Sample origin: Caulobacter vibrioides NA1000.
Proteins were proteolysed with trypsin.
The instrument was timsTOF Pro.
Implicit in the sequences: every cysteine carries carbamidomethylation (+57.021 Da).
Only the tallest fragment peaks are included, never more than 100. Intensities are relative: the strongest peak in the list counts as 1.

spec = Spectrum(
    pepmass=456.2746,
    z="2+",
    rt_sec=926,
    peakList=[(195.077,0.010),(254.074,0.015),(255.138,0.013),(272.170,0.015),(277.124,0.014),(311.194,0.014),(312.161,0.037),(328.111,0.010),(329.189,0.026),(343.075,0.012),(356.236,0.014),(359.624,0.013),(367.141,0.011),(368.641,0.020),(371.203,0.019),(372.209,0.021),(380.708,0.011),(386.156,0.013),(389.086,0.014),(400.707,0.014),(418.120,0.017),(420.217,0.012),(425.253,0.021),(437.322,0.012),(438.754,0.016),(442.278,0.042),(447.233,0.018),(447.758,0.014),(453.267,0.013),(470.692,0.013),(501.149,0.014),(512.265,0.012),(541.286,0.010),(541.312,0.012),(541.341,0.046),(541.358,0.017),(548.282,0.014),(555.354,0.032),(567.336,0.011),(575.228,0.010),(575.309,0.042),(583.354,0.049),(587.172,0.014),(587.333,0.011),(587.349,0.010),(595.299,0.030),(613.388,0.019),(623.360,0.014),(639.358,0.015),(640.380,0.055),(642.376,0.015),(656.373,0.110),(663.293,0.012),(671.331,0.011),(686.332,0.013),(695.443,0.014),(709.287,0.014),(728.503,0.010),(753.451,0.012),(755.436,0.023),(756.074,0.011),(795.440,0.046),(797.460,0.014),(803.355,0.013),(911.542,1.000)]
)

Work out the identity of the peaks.
272.170 = y2 +PR | 329.189 = y3 +G | 442.278 = y4 +L | 541.341 = y5 +V | 656.373 = y6 +D | 371.203 = b3 +VRD | 583.354 = b5 +VL | 640.380 = b6 +G | 312.161 = y3-NH3 | 425.253 = y4-NH3 | 639.358 = y6-NH3 | 795.440 = y7-NH3 | 623.360 = b6-NH3 | 447.758 = parent-NH3 2+ | 911.542 = parent

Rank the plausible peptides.
1. VRDVLGPR 99%

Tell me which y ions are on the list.
y2, y3, y4, y5 and y6.

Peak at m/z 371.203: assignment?
The peak at m/z 371.203 is b3: the first 3 residues (VRD), charge 1+.